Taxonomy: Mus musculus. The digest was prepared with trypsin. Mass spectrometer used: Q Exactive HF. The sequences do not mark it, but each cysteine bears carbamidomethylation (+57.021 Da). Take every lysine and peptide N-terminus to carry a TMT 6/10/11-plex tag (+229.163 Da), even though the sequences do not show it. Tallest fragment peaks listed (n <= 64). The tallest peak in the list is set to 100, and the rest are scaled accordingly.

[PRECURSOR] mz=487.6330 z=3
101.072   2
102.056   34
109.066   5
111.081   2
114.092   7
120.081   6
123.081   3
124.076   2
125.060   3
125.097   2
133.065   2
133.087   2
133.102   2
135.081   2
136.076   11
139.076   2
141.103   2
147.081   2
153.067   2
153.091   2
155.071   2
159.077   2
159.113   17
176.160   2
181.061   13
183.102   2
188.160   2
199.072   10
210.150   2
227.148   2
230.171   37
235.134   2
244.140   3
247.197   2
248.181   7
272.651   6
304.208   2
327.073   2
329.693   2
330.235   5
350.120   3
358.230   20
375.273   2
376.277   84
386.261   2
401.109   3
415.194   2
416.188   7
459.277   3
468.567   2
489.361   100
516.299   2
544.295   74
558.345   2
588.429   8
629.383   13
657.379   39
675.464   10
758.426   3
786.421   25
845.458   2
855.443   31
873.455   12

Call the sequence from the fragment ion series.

The precursor appears at m/z 487.6330 with charge 3+; its neutral mass is 1459.877 Da.

In the y series, reading runs from the C-terminus and begins at water plus a proton (19.018):
y1 376.277: +357.259 = K(+229.16)
y2 489.361: +113.084 = L/I
y3 588.429: +99.068 = V
y4 675.464: +87.035 = S
Last y ion to MH+: 785.42 = residues left unassigned

b series | from N-terminus | start H+ (1.007):
b1 358.230: +357.223 = Q with the terminal +229.16
b(n) 544.295: +186.065 = a gap that fits W, or A + D, or E + G (order open)
b(n) 657.379: +113.084 = L/I
b(n) 786.421: +129.042 = E
b(n) 873.455: +87.034 = S
Step from the last b ion to MH+ less water: 569.42 = residues left unassigned

What the steps support is Q[186.065 Da]LESVLK; they leave the rest open. Each L may be isoleucine.

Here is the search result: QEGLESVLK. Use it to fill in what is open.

- EG: calculated 186.064, observed 186.065
Its calculated mass is 1459.865 Da, and the precursor gives 1459.877.

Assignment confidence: 0.99
Peak identities: y2 at 489.361; y1 at 376.277; b3 at 544.295; b4 at 657.379; intact tag at 230.171; E immonium at 102.056; b6-H2O at 855.443; b5 at 786.421; b1 at 358.230; a4 at 629.383; b6 at 873.455; y4 at 675.464; y3 at 588.429; a1 at 330.235; a2 at 459.277; a5 at 758.426; a6 at 845.458; a3 at 516.299; Q immonium at 101.072